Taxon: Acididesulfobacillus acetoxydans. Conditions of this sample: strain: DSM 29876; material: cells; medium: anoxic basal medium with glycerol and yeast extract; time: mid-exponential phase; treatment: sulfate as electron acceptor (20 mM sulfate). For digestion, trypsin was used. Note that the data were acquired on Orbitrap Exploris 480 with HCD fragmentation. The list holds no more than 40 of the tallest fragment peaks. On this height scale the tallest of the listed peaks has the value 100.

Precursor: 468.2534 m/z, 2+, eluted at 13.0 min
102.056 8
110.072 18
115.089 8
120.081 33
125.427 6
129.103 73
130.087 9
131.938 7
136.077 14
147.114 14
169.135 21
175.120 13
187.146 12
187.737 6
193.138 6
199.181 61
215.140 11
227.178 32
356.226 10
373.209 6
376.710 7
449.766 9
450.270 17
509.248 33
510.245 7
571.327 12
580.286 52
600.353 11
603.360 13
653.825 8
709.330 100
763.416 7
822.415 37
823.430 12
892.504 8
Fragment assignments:
y1 175.120
y5 509.248
y6 580.286
y7 709.330
y8 822.415
b2 227.178
a2 199.181
imm E 102.056
imm Y 136.077
Top candidate: ILEAGGYGR
How sure: 0.99
Molecular formula: C41H66N12O13
Mass error: +5.4 ppm
Matched intensity: 50%
Bond coverage: 5 of 8
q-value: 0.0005
Protein: ArgK protein (DEACI_1921, A0A8S0XWU0)
Protein's organism: Acididesulfobacillus acetoxydans
Observed mass: 934.492 Da
Order not shown by the fragments: G5-G8